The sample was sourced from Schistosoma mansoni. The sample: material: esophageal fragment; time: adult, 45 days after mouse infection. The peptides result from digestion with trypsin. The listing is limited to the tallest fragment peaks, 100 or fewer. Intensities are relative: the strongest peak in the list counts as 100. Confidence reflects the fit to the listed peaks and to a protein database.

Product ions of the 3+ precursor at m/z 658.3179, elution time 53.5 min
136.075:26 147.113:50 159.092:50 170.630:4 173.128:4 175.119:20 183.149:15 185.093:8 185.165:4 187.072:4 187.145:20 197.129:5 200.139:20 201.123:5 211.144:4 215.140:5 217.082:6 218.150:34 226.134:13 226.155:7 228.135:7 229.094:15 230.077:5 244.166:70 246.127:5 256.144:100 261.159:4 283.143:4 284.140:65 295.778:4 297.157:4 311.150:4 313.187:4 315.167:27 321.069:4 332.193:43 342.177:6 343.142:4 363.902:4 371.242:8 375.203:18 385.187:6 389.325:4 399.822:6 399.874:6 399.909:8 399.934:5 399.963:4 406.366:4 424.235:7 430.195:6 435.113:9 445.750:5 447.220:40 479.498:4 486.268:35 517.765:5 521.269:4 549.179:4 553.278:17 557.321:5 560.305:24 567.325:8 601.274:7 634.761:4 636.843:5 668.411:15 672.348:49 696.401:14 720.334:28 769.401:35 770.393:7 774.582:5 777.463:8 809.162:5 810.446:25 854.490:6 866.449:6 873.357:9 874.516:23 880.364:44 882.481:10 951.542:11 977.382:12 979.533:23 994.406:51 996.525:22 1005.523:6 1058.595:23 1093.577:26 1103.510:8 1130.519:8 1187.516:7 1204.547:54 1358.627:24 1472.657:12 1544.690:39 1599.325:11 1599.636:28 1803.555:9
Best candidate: PWTLRDPLNC(cam)C(cam)LDNAK
Estimated confidence: almost certain
Also possible: none close
PTMs: carbamidomethylation on C10 and carbamidomethylation on C11; Chemical formula: C84H133N25O26S2; Calculated mass: 1971.9295 Da; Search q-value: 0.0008; Protein match: Uncharacterized protein (A0AA82N108); Location: 45-60; Precursor neutral mass: 1971.932 Da
Marked peaks: 147.113 y1, 159.092 immonium W, 183.149 int(PL-CO), 187.145 int(TL-CO), 197.129 int(TL-H2O), 200.139 y2-H2O, 201.123 y2-NH3, 211.144 int(PL), 215.140 int(TL), 218.150 y2, 228.135 int(LN), 230.077 int(DN), 256.144 a2, 284.140 b2, 315.167 y3-NH3, 321.069 int(C(cam)C(cam)), 332.193 y3, 371.242 int(TLR), 385.187 b3, 430.195 y4-NH3, 435.113 int(NC(cam)C(cam)), 447.220 y4, 486.268 int(TLRD), 549.179 int(C(cam)C(cam)LD), 557.321 int(WTLR), 560.305 y5, 720.334 y6, 769.401 b6, 866.449 b7, 880.364 y7, 951.542 a8, 977.382 y8-NH3, 979.533 b8, 994.406 y8, 1093.577 b9, 1187.516 y10-NH3, 1204.547 y10